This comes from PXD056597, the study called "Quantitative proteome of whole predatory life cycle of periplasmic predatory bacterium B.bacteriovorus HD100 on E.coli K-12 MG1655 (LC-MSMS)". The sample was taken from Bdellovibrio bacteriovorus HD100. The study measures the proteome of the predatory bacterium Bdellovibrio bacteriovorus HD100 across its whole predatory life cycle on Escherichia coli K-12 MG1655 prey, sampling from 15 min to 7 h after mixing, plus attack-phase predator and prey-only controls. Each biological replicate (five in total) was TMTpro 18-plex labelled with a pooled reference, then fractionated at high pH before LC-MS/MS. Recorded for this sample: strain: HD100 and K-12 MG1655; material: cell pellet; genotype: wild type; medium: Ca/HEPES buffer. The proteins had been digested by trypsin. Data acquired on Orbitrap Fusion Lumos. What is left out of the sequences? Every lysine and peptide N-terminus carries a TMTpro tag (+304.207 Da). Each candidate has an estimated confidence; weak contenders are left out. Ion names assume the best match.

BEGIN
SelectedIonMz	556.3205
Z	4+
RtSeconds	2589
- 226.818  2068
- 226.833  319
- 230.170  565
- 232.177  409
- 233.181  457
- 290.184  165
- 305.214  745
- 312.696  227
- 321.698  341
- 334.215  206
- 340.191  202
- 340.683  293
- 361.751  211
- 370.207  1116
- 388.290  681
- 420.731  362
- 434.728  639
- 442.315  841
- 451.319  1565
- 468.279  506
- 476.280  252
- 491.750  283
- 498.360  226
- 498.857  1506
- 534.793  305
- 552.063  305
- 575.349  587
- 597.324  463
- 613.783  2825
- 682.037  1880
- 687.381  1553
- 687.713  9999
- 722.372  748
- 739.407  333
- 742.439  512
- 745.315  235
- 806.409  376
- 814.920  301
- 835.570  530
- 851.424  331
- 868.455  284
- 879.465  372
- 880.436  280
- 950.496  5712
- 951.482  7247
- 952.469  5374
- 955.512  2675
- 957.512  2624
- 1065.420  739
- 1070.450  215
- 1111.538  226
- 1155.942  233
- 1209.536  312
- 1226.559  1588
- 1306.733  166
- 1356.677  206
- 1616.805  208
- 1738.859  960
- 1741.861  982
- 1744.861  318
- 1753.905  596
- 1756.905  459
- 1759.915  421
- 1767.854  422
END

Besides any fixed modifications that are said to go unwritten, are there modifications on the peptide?
None.

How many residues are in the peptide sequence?
10 amino acid residues.

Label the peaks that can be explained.
mz,ion
305.214,intact tag
312.696,b2^2
370.207,b3^2
434.728,b4^2
442.315,y2^2
451.319,y1
468.279,b1
491.750,b5^2
498.857,y3^2
552.063,precursor-NH3^4
613.783,b7^2
722.372,b3-NH3
739.407,b3
742.439,y7^2
851.424,b4-NH3
868.455,b4
1111.538,b6
1209.536,b7-NH3
1226.559,b7

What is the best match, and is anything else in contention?
YRDENEDLKK - 0.99